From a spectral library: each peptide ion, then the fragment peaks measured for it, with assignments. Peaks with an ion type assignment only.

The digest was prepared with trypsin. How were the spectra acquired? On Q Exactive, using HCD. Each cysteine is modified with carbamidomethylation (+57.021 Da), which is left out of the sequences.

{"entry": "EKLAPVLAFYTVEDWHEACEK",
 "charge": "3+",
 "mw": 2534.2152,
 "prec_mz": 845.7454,
 "peak_list": [[120.081,301,"imm. F"],[129.102,999,"y1-H2O"],[130.086,86,"y1-NH3"],[136.076,331,"imm. Y"],[147.113,108,"y1"],[159.092,240,"imm. W"],[169.097,77,"int(AP)"],[169.133,505,"int(PV-CO)"],[185.128,90,"int(LA)"],[197.128,518,"int(PV)"],[219.113,58,"int(AF)"],[240.134,693,"b2-H2O"],[258.145,439,"b2"],[268.165,159,"int(APV)"],[276.155,71,"y2"],[310.212,478,"int(PVL)"],[313.223,119,"int(KLA)"],[332.196,75,"int(LAF)"],[353.218,260,"b3-H2O"],[371.229,408,"b3"],[381.250,456,"int(LAPV)"],[387.165,62,"y6^2"],[424.253,162,"b4-H2O"],[436.185,144,"y3"],[442.266,324,"b4"],[507.223,189,"y4"],[528.318,122,"int(PVLAF)"],[636.265,203,"y5"],[691.382,62,"int(PVLAFY)"],[773.324,228,"y6"],[959.403,217,"y7"],[1047.490,63,"y17^2"],[1047.988,90,"y17^2 13C"],[1074.428,145,"y8"],[1403.590,197,"y11"],[1566.656,185,"y12"],[1713.720,137,"y13"],[1784.763,110,"y14"]]}
Confidence: almost certain